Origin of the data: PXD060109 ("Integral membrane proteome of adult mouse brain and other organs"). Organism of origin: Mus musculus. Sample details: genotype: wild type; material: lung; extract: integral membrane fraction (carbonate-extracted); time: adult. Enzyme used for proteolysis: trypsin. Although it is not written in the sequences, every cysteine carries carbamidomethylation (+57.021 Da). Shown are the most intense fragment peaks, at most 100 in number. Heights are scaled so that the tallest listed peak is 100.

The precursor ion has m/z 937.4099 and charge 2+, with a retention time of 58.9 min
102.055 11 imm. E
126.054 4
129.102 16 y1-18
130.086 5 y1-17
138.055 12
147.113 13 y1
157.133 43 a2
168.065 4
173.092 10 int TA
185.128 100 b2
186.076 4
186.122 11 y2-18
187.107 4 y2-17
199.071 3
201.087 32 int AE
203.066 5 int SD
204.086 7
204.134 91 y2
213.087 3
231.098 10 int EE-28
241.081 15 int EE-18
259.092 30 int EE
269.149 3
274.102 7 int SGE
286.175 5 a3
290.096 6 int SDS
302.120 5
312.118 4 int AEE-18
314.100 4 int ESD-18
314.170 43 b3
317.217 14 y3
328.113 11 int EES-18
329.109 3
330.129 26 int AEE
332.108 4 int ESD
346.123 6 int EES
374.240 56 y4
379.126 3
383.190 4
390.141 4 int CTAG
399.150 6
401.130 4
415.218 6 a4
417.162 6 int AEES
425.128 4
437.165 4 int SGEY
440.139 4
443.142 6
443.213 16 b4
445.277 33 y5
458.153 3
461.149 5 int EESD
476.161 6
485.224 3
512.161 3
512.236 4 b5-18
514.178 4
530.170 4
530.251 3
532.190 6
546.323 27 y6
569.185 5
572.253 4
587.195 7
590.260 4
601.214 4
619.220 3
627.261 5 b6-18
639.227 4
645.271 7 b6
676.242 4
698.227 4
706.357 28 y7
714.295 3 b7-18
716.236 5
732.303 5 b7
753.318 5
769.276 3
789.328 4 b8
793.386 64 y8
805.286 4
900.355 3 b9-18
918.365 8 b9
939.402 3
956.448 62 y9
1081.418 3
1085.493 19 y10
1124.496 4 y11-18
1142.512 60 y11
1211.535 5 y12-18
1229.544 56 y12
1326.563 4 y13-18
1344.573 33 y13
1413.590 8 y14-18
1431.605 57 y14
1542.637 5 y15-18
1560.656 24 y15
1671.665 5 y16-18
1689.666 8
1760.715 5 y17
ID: IAEESDSGEYSCTAGIGK
Confidence: confident
Modifications: only the fixed ones | Error: +0.3 ppm | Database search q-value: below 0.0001 | Protein match: Platelet endothelial cell adhesion molecule (Pecam1, Q08481) | Position in protein: 364-381 | Order not fixed by the main ion series: none